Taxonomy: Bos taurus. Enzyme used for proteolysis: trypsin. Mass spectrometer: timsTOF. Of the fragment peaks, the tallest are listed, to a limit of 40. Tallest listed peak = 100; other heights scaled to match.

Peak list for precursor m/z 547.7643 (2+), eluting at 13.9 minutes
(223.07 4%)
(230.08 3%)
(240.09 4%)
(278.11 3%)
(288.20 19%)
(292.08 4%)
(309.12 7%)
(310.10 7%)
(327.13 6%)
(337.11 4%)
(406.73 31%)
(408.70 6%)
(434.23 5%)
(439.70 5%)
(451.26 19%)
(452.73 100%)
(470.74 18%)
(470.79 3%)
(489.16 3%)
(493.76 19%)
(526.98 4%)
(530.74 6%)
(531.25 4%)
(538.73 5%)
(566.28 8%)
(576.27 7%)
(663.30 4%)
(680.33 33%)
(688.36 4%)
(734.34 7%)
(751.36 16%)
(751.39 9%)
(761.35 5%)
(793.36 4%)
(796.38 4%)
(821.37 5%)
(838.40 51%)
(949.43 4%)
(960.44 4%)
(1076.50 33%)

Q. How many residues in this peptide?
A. Residue count: 9.

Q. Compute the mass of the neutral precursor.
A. A neutral mass of 1093.514 Da follows from (m/z − 1.00728) × 2.

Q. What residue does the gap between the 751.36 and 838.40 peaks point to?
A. The gap amounts to 87.04; the matching residue is serine (S) at residue mass 87.03.

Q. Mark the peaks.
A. y2 +IR 288.20, y3 +Y 451.26, y4 +D 566.28, y5 +N 680.33, y6 +A 751.36, y7 +S 838.40, y3-NH3 434.23, y5-NH3 663.30, y6-NH3 734.34, y7-NH3 821.37, y8-NH3 949.43, b2-NH3 240.09, b3-NH3 327.13

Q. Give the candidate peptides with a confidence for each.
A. QQSANDYIR
ID confidence: 99%

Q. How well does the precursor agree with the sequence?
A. Expected m/z 547.7649; deviation -1.1 ppm.